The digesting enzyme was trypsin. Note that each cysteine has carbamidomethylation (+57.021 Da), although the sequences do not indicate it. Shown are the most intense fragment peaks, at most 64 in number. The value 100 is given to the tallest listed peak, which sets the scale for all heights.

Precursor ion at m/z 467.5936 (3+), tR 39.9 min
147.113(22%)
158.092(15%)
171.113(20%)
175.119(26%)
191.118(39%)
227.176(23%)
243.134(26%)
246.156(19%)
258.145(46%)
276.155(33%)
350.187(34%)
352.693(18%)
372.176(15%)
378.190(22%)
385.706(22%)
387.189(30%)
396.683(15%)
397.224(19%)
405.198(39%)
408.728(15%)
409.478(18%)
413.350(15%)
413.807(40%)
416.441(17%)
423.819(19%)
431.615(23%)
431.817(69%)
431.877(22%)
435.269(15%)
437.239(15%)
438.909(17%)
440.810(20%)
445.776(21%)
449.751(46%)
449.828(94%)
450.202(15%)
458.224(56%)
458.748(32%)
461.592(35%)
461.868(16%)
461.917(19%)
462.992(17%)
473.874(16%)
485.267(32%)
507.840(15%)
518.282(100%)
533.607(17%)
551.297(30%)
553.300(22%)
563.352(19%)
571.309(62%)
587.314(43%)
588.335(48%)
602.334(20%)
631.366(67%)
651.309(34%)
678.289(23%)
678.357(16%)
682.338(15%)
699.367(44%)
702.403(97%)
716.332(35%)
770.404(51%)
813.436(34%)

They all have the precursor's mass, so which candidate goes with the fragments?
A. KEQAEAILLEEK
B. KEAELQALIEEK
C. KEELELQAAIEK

B, sequence KEAELQALIEEK.

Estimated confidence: very strong, 99%
Fragment annotation: 147.113 is y1; 276.155 is y2; 405.198 is y3; 518.282 is y4; 631.366 is y5; 702.403 is y6; 258.145 is b2; 458.224 is b4; 571.309 is b5; 699.367 is b6; 350.187 is b6 2+; 770.404 is b7; 385.706 is b7 2+; 387.189 is y3-H2O; 813.436 is y7-NH3; 553.300 is b5-H2O; 682.338 is b6-NH3; 461.592 is p-H2O 3+; 461.917 is p-NH3 3+; 227.176 is LI internal; 243.134 is EL internal; 372.176 is IEE internal